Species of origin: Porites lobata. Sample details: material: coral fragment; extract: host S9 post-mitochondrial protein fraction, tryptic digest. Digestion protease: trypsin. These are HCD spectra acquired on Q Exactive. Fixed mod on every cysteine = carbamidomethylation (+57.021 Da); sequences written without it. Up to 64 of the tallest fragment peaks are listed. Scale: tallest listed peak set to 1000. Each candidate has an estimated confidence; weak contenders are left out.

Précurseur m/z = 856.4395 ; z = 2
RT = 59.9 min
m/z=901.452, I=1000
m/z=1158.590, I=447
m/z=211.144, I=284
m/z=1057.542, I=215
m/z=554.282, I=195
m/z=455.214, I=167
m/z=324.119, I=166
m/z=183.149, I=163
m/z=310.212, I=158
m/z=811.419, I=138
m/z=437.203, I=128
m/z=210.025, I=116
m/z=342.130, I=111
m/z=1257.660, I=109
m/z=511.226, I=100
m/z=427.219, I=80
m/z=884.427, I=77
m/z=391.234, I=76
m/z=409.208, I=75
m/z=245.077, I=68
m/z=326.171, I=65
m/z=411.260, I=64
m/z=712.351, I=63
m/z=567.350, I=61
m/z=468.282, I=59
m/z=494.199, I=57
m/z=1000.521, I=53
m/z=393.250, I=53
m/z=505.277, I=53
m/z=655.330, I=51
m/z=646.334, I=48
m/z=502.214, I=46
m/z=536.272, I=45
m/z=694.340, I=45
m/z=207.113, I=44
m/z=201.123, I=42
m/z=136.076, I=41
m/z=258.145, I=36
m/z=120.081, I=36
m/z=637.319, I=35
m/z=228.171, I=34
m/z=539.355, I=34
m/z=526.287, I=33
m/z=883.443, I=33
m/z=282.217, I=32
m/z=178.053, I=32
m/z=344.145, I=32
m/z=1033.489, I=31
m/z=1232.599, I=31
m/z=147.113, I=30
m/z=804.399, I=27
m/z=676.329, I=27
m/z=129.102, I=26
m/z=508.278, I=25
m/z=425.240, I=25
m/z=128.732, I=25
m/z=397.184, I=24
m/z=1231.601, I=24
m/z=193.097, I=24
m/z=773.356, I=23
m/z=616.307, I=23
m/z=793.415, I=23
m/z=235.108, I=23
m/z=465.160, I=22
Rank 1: EDPLVTGVPGNQNPFK
Confidence in the match: 99%
Chemical formula: C76H118N20O25; Monoisotopic mass: 1710.8577 Da; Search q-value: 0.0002; Protein's organism: Porites lobata; Order not fixed by the main ion series: E1-D2, G10-Q12, P14-F15
Fragment matches:
y(1) 147.113
y(3) 391.234
y(4) 505.277
y(7) 804.399
y(8) 901.452
y(9) 1000.521
y(10) 1057.542
y(11) 1158.590
y(12) 1257.660
b(2) 245.077
b(3) 342.130
b(4) 455.214
b(5) 554.282
b(6) 655.330
b(7) 712.351
b(8) 811.419
y(1)-H2O 129.102
y(5)-NH3 616.307
y(8)-NH3 884.427
b(3)-H2O 324.119
b(4)-H2O 437.203
b(5)-H2O 536.272
b(6)-H2O 637.319
b(7)-H2O 694.340
b(8)-H2O 793.415
a(4) 427.219
a(5) 526.287
PL-CO internal 183.149
VT internal 201.123
PL internal 211.144
VTG internal 258.145
PLV internal 310.212
DPL internal 326.171
PGNQ internal 397.184
PLVT internal 411.260
DPLV internal 425.240
PLVTG internal 468.282
PGNQN internal 511.226
PLVTGV internal 567.350
imm(F) 120.081